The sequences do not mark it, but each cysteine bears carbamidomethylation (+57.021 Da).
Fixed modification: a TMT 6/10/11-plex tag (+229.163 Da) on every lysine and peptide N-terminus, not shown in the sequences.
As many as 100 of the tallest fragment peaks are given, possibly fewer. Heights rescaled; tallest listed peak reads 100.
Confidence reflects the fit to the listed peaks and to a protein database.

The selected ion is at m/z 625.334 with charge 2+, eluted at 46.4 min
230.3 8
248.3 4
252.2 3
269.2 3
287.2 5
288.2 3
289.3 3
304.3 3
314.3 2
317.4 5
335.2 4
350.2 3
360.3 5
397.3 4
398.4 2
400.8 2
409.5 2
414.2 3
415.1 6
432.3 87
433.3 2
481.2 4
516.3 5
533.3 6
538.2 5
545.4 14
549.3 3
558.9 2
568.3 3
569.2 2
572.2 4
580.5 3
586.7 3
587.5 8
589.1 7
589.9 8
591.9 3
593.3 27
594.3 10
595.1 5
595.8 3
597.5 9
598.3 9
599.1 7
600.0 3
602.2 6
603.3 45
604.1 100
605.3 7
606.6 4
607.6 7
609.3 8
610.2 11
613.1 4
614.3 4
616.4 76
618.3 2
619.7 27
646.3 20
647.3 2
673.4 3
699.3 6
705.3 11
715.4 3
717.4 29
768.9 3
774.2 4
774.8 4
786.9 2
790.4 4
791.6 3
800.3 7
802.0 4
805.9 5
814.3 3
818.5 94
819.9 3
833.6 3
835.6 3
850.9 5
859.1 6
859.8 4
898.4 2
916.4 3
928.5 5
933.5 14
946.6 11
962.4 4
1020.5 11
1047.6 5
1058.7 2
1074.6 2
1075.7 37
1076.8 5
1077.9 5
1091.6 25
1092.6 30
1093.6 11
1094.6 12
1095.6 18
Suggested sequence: SDLTATQER - firm
Modified residues: only the fixed ones
Calculated mass: 1248.6513 Da
Share of listed intensity explained: 41%
Bonds covered: 7 of 8
From protein: GTP-binding protein (PAPYR_4353, A0ABQ8UQJ9)
Residues: 126-134
Organism: Paratrimastix pyriformis
Precursor neutral mass: 1248.653 Da
Peak annotations:
* 304.3 = y2
* 533.3 = y4
* 705.3 = y6
* 818.5 = y7
* 933.5 = y8
* 317.4 = b1
* 545.4 = b3
* 646.3 = b4
* 717.4 = b5
* 946.6 = b7
* 1075.7 = b8
* 287.2 = y2-NH3
* 516.3 = y4-NH3
* 928.5 = b7-H2O
* 289.3 = a1
* 432.3 = y3 or b2
* 616.4 = parent-H2O^2+
* 647.3 = b4 iso1
* 1076.8 = b8 iso1

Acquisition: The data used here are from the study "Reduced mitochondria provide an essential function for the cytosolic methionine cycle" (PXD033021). The biological source of the sample is Paratrimastix pyriformis. The digesting enzyme was trypsin. MS instrument: Orbitrap Fusion | fragmentation: CID. MS2 resolution: low (0.5 m/z tolerance).